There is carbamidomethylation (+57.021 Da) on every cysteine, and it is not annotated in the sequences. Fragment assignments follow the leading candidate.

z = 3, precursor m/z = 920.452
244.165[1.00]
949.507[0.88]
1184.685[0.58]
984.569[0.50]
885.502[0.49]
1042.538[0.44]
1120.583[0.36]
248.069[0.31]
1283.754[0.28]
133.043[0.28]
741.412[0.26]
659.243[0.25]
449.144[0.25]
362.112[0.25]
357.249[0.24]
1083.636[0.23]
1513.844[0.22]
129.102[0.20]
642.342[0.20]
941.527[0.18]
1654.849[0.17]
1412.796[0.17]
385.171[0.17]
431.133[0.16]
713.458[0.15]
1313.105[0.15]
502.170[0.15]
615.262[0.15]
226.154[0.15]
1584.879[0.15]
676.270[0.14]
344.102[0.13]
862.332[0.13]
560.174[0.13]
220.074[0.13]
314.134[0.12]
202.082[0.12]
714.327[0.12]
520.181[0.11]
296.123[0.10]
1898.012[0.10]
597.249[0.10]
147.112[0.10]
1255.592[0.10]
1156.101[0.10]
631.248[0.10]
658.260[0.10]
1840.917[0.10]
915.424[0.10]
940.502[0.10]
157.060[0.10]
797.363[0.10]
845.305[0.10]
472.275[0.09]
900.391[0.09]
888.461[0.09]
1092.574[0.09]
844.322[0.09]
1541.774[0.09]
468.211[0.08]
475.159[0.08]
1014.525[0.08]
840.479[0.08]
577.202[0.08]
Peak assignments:
  147.112 y1+ +K
  244.165 y2+ +P
  357.249 y3+ +I
  472.275 y4+ +D
  713.458 y6+ +KL
  885.502 y8+ +GD
  984.569 y9+ +V
  1083.636 y10+ +V
  1184.685 y11+ +T
  1283.754 y12+ +V
  1412.796 y13+ +E
  1513.844 y14+ +T
  1584.879 y15+ +A
  1898.012 y18+ +PSE
  949.507 y18++
  1042.538 y20++ +GE
  1120.583 y22++ +GV
  1156.101 y23++ +A
  248.069 b2+ +CS
  362.112 b3+ +N
  449.144 b4+ +S
  520.181 b5+ +A
  577.202 b6+ +G
  676.270 b7+ +V
  862.332 b9+ +GE
  129.102 y1-H2O+
  226.154 y2-H2O+
  940.502 y18-H2O++
  344.102 b3-H2O+
  431.133 b4-H2O+
  502.170 b5-H2O+
  560.174 b6-NH3+
  658.260 b7-H2O+
  659.243 b7-NH3+
  844.322 b9-H2O+
  845.305 b9-NH3+
  133.043 a1+
  220.074 a2+
  202.082 internal-SN
  296.123 internal-EPS-H2O
  314.134 internal-EPS
  385.171 internal-PSEA
  615.262 internal-PSEATE
Match: CSNSAGVGEPSEATEVTVVGDKLDIPK (prob. 0.99)
Elemental formula: C115H191N31O45S | Source protein: Myomesin-1 (MYOM1, P52179)

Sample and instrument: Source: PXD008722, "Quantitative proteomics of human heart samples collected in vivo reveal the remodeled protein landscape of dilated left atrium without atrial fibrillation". The sample analysed here came from Homo sapiens. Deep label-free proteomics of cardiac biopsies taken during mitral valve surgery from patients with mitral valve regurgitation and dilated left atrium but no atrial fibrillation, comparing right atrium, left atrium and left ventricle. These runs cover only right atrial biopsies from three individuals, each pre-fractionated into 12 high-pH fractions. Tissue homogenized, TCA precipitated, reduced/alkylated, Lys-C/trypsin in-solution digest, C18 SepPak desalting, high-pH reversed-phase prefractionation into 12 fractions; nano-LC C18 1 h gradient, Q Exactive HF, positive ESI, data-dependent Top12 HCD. The sample: material: right atrium biopsy; clinical group: mitral valve regurgitation; fraction: 12. Peptides were produced with trypsin as the protease. Fragmentation was carried out by HCD.